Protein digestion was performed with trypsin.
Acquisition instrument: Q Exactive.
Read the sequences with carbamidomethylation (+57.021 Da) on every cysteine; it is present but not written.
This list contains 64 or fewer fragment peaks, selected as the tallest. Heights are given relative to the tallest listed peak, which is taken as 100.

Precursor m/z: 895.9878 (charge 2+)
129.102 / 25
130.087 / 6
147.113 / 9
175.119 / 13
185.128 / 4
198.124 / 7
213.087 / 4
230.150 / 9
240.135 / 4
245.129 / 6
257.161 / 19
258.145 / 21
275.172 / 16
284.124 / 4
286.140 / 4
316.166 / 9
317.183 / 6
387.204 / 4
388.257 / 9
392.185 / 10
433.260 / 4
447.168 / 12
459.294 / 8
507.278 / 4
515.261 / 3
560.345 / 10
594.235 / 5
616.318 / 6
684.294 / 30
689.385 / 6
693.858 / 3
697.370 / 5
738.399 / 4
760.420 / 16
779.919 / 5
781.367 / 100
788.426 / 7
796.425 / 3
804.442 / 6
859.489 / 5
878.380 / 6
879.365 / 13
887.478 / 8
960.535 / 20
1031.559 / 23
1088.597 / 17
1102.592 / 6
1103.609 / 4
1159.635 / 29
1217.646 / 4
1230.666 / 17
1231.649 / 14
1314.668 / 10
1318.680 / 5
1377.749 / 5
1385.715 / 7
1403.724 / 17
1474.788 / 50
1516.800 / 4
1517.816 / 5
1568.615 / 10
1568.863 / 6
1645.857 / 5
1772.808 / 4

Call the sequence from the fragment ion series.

Charge 2+ and m/z 895.9878 put the neutral mass of the precursor at 1789.961 Da.

y series, C-terminal residue first, counted from water plus a proton (19.018):
y1 147.113: +128.095 = K
y2 275.172: +128.059 = Q
y3 388.257: +113.085 = L/I
y4 459.294: +71.037 = A
y5 560.345: +101.051 = T
y6 689.385: +129.040 = E
y7 760.420: +71.035 = A
y8 859.489: +99.069 = V
y9 960.535: +101.046 = T
y10 1088.597: +128.062 = Q
y11 1159.635: +71.038 = A
y12 1230.666: +71.031 = A
y13 1377.749: +147.083 = F
y14 1474.788: +97.039 = P
Gap from the last y ion to MH+: 316.18 = an unassigned stretch

b-ion ladder, read starting at the N-terminus, from a single proton (1.007):
b 317.183: +316.176 = an unassigned stretch
b 1031.559: +714.376 = an unassigned stretch
b 1102.592: +71.033 = A
b 1231.649: +129.057 = E
b 1403.724: +172.075 = tentatively A + T, order unknown
b 1516.800: +113.076 = L/I
What remains between the final b ion and the whole peptide (MH+, less water)? 256.16 = tentatively K + Q, order unknown

These steps get as far as <316.176>PFAAQTVAETALQK, leaving the gaps open. Mass does not tell L from I, so L stands for either.

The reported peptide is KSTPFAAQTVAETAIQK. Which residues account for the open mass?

316.176 = KST (calculated 316.175)
Its calculated mass is 1789.957 Da, and the precursor gives 1789.961.

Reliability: almost certain
Labelled peaks:
y1+	147.113
y2+	275.172
y3+	388.257
y4+	459.294
y5+	560.345
y6+	689.385
y7+	760.420
y8+	859.489
y9+	960.535
y10+	1088.597
y11+	1159.635
y12+	1230.666
y13+	1377.749
y14+	1474.788
y15++	788.426
b3+	317.183
b10+	1031.559
b11+	1102.592
b12+	1231.649
b12++	616.318
b14+	1403.724
b15+	1516.800
y1-H2O+	129.102
y1-NH3+	130.087
y2-H2O+	257.161
y2-NH3+	258.145
y15-NH3++	779.919
y16-NH3+	1645.857
b2-H2O+	198.124
b10-H2O++	507.278
b13-H2O+	1314.668
b14-H2O+	1385.715
b14-NH3++	693.858
p-NH3++	887.478
int(AI)	185.128
int(PF)	245.129
int(STP)	286.140
int(PFA)	316.166
int(PFAA)	387.204
int(PFAAQ)	515.261
b15+ M+1	1517.816